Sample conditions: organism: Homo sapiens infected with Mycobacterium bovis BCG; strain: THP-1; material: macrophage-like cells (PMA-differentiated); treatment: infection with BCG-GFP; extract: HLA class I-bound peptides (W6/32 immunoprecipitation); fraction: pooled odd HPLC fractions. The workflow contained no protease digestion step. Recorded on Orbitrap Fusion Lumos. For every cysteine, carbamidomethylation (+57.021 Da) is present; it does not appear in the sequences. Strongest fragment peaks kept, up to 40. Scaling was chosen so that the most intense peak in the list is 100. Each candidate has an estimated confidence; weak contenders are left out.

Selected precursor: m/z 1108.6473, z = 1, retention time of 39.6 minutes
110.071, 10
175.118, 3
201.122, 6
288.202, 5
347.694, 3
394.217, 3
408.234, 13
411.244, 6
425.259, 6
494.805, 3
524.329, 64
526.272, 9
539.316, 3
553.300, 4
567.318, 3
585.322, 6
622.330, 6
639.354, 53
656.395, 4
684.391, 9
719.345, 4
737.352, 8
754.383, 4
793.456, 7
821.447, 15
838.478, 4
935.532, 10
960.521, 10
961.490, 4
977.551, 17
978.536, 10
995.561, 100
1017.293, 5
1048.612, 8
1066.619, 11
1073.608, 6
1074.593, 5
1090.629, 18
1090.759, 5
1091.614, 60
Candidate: KLIDDVHRL (70%); else LKIDDVHRL (30%)
Neutral mass: 1107.640 Da
Ion assignments (top candidate): 288.202 [y2], 425.259 [y3], 524.329 [y4], 639.354 [y5], 754.383 [y6], 585.322 [b5], 684.391 [b6], 821.447 [b7], 977.551 [b8], 622.330 [y5-NH3], 737.352 [y6-NH3], 567.318 [b5-H2O], 960.521 [b8-NH3], 656.395 [a6], 793.456 [a7], 1090.629 [prec-H2O], 1091.614 [prec-NH3], 110.071 [imm(H)]